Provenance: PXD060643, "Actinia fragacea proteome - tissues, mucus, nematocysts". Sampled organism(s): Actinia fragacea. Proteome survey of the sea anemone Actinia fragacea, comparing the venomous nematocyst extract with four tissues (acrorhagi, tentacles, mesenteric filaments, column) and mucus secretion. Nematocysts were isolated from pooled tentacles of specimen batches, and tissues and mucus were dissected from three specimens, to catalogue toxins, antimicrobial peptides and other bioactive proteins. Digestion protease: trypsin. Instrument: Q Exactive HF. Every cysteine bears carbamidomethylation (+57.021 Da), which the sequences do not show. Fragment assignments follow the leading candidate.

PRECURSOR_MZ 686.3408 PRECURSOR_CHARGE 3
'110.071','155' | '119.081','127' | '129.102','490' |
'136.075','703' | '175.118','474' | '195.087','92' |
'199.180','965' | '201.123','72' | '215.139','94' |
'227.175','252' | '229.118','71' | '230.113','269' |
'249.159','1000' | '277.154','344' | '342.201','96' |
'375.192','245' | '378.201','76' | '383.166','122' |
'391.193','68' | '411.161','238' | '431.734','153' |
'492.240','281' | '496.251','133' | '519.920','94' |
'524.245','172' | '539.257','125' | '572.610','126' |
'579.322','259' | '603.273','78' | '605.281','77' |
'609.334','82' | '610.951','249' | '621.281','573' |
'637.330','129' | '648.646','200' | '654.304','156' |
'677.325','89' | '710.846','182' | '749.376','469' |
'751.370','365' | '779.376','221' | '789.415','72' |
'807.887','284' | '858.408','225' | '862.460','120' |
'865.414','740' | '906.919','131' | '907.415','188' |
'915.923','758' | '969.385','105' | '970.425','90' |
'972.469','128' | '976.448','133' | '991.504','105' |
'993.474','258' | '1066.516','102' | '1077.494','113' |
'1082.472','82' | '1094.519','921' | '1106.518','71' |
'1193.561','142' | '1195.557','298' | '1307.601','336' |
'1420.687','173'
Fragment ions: y(1) at 175.118; y(3) at 391.193; y(4) at 492.240; y(5) at 621.281; y(6) at 749.376; y(6)(2+) at 375.192; y(7) at 862.460; y(7)(2+) at 431.734; y(8) at 991.504; y(8)(2+) at 496.251; y(10) at 1193.561; y(11) at 1307.601; y(11)(2+) at 654.304; y(12) at 1420.687; y(12)(2+) at 710.846; y(13)(2+) at 779.376; y(14)(2+) at 807.887; y(15)(2+) at 858.408; y(15)(3+) at 572.610; y(16)(2+) at 915.923; y(16)(3+) at 610.951; y(17)(2+) at 972.469; y(17)(3+) at 648.646; b(2) at 227.175; b(3) at 342.201; b(6) at 637.330; b(10) at 1066.516; b(11) at 1195.557; y(5)-H2O at 603.273; y(16)-H2O(2+) at 906.919; y(16)-NH3(2+) at 907.415; a(2) at 199.180; a(6) at 609.334; int(GH) at 195.087; int(ID-CO) at 201.123; int(ID) at 229.118; int(DTGH) at 411.161; imm. H at 110.071
Ranking:
#1 LIDTGHINSDEIKETTDR (99%)
Molecular formula: C85H141N25O34; Calculated monoisotopic mass: 2056.0073 Da; Precursor mass error: -3.3 ppm; Explained intensity: 56%; Backbone bonds with an ion: 15 of 17; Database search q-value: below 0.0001; Neutral mass: 2056.001 Da